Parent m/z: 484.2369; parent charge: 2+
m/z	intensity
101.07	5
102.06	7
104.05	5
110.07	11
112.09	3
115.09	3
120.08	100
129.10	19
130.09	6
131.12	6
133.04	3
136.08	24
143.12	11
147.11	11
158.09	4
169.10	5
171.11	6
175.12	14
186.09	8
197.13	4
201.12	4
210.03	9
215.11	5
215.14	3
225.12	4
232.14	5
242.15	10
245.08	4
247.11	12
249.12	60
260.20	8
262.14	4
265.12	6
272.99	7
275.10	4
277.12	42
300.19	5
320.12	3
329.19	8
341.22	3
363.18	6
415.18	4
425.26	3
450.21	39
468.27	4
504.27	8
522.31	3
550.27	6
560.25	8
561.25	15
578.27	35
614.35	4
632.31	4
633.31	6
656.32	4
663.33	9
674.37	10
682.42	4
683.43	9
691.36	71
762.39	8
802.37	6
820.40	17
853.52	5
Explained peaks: 101.07 -> imm. Q | 102.06 -> imm. E | 104.05 -> imm. M | 112.09 -> imm. R-NH3 | 120.08 -> imm. F | 158.09 -> y_1-NH3 | 175.12 -> y_1 | 215.11 -> y_2-NH3 | 232.14 -> y_2 | 242.15 -> internal LQ | 249.12 -> a_2 | 277.12 -> b_2 | 363.18 -> y_3 | 450.21 -> y_4 | 561.25 -> y_5-NH3 | 578.27 -> y_5 | 691.36 -> y_6 | 820.40 -> y_7
Possible sequences:
1. FELQSMGR [99%]
Measured neutral mass: 966.459 Da

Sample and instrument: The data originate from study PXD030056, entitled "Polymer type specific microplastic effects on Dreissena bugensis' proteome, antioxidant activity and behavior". The material is from Dreissena rostriformis bugensis. Protease for the digest: trypsin. MS instrument: Q Exactive HF-X.